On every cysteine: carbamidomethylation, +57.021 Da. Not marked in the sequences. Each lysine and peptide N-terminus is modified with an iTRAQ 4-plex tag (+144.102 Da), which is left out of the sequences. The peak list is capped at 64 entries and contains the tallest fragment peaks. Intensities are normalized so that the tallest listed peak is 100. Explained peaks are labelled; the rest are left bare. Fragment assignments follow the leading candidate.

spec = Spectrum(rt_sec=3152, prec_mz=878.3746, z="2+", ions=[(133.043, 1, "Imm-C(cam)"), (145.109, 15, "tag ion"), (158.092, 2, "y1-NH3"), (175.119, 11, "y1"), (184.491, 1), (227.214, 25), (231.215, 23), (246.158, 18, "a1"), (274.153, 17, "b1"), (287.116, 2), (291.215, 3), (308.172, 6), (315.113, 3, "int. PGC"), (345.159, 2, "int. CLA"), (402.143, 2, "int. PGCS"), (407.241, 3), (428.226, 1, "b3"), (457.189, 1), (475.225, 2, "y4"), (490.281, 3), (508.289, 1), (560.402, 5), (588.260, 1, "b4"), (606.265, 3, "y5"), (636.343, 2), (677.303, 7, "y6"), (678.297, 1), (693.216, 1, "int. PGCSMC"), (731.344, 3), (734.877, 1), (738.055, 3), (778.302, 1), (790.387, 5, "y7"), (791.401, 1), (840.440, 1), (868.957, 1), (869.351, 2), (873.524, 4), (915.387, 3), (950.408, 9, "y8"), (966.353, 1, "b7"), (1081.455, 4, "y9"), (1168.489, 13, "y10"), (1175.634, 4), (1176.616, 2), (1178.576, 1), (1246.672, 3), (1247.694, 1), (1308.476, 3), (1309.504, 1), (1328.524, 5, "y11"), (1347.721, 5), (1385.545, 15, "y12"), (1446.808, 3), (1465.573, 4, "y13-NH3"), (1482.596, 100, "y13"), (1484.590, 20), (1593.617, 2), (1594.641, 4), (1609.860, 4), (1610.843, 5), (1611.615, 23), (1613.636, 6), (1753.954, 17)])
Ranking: {"EPGCSMCLAMNADR": "very strong"}
Chemical formula: C65[13C]3H114N21[15N]O24S4
Monoisotopic mass: 1754.7330 Da
Explained intensity: 55%
Backbone bonds with an ion: 11 of 13
Protein: 3-isopropylmalate dehydratase large subunit (leuC, Q5F8T1)

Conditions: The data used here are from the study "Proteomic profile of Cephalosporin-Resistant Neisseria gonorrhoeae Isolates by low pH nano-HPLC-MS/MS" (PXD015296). The sample analysed here came from Neisseria gonorrhoeae. Experimental condition: material: cells; medium: GC agar; time: 20 h growth; extract: whole-cell lysate, tryptic peptides; itraq channels: reference strain ATCC 49226 (114) and three cephalosporin-resistant clinical isolates (115, 116, 117). Digestion protease: trypsin. Instrument: Q Exactive.